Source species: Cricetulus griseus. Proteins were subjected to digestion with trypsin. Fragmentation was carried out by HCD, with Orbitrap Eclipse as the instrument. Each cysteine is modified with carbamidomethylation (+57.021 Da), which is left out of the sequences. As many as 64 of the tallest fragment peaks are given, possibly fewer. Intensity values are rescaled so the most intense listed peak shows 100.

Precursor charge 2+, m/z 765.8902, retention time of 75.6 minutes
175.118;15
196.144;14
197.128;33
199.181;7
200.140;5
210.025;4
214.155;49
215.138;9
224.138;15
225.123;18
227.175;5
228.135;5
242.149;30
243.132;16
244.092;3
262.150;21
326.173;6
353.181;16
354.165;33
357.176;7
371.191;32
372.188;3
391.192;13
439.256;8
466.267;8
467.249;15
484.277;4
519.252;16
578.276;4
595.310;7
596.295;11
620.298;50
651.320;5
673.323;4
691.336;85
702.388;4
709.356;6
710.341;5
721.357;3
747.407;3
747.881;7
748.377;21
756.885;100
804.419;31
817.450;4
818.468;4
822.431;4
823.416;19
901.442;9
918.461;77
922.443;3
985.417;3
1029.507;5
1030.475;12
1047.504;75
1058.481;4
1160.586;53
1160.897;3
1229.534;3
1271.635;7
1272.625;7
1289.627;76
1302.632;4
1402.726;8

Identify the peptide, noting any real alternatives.
QLELENLATQESR
Reliability: high, 99%

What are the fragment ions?
y1 = 175.12, int. NL-CO = 200.14, a2 = 214.16, int. LE-CO = 215.14, b2-H2O = 224.14, b2-NH3 = 225.12, int. NL = 228.14, b2 = 242.15, int. LE = 243.13, int. EN = 244.09, y2 = 262.15, b3-H2O = 353.18, b3-NH3 = 354.17, int. LEN = 357.18, b3 = 371.19, y3 = 391.19, b4-H2O = 466.27, b4-NH3 = 467.25, b4 = 484.28, y4 = 519.25, b5-H2O = 595.31, b5-NH3 = 596.30, y5 = 620.30, y6-H2O = 673.32, y6 = 691.34, b6-H2O = 709.36, precursor-H2O(2+) = 756.89, y7 = 804.42, b7-H2O = 822.43, b7-NH3 = 823.42, y8-NH3 = 901.44, y8 = 918.46, y9-NH3 = 1030.48, y9 = 1047.50, y10 = 1160.59, y11 = 1289.63

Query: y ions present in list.
y1, y2, y3, y4, y5, y6, y7, y8, y9, y10 and y11.

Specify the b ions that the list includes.
b2, b3 and b4.